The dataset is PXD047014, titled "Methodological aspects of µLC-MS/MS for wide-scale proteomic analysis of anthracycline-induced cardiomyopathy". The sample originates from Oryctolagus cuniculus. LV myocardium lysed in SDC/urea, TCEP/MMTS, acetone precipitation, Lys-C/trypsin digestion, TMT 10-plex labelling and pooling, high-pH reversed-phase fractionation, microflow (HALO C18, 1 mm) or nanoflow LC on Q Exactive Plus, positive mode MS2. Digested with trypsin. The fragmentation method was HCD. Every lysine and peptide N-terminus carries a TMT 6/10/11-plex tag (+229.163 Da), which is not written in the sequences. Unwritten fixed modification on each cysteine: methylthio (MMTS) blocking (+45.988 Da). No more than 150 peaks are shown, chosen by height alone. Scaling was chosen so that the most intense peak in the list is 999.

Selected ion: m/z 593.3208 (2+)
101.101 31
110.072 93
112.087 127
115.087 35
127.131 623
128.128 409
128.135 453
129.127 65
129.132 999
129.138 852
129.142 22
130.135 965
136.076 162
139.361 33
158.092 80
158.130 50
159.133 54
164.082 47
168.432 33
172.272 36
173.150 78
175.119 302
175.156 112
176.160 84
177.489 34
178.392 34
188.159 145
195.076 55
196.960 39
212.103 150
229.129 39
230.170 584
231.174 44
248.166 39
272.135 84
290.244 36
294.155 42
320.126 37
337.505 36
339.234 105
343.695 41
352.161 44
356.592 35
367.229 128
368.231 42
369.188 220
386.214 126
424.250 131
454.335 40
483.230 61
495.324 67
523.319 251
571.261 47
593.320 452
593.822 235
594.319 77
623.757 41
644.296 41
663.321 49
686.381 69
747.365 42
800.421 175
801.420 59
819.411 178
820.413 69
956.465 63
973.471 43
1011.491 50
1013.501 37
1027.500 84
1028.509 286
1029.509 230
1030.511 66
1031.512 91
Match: HGVYNPNR [98%]
PTMs: only the fixed ones
Precursor error: +1.4 ppm
Explained intensity: 78%
Bond coverage: 6 of 7
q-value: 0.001
Protein: Malate dehydrogenase, mitochondrial (MDH2, A0A5F9CN88)
Residues: 200-207
Observed mass: 1184.627 Da
Annotation:
129.132  reporter ion
130.135  reporter ion
129.138  reporter ion
127.131  reporter ion
230.170  whole tag
128.135  reporter ion
593.320  precursor²⁺
128.128  reporter ion
175.119  y1
523.319  b3
593.822  precursor²⁺ 13C
369.188  y3-NH3
819.411  y7
800.421  b5
136.076  Imm-Y
212.103  int NP
424.250  b2
367.229  b1
112.087  Imm-R-NH3
386.214  y3
339.234  a1
110.072  Imm-H
272.135  y2-NH3
158.092  y1-NH3
594.319  precursor²⁺ 13C2
686.381  b4
820.413  y7 13C
495.324  a3
129.127  reporter ion
483.230  y4-NH3
801.420  b5 13C
663.321  y5
231.174  whole tag 13C
368.231  b1 13C
343.695  b4²⁺
129.142  reporter ion